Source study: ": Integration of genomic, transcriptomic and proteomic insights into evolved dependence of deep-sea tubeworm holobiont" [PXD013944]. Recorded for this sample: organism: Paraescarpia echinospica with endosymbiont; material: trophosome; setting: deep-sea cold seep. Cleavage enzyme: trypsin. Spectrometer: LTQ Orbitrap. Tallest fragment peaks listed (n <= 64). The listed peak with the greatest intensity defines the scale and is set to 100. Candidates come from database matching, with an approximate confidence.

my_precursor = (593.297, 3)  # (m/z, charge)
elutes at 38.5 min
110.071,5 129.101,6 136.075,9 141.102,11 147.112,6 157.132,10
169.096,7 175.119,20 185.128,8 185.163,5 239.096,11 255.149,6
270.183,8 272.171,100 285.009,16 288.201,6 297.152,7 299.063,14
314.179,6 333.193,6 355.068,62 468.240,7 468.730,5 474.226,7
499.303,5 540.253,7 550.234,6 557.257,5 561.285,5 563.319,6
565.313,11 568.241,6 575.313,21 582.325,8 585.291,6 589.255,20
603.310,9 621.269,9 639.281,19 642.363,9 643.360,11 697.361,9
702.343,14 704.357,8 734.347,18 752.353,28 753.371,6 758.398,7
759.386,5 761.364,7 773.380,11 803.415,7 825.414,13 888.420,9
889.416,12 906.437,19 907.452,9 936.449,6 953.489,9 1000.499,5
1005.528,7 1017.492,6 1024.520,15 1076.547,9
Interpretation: EETAHALPGVALDSDPR
Match probability: 99%
Formula: C75H120N22O28 | Theoretical neutral mass: 1776.8642 Da | Share of listed intensity explained: 43% | Bonds covered: 10 of 16 | Neutral mass: 1776.869 Da | Stretches of unproven order: E1-H5, P8-G9, S14-D15
Fragment annotation: imm(H) (110.071), int AL-28 (157.132), y1 (175.119), int AL (185.128), y2-17 (255.149), y2 (272.171), y4 (474.226), b5-18 (550.234), b5 (568.241), y5 (589.255), b6-18 (621.269), b6 (639.281), y6 (702.343), b7-18 (734.347), b7 (752.353), y7 (773.380), b9-18 (888.420), b9 (906.437), b11 (1076.547)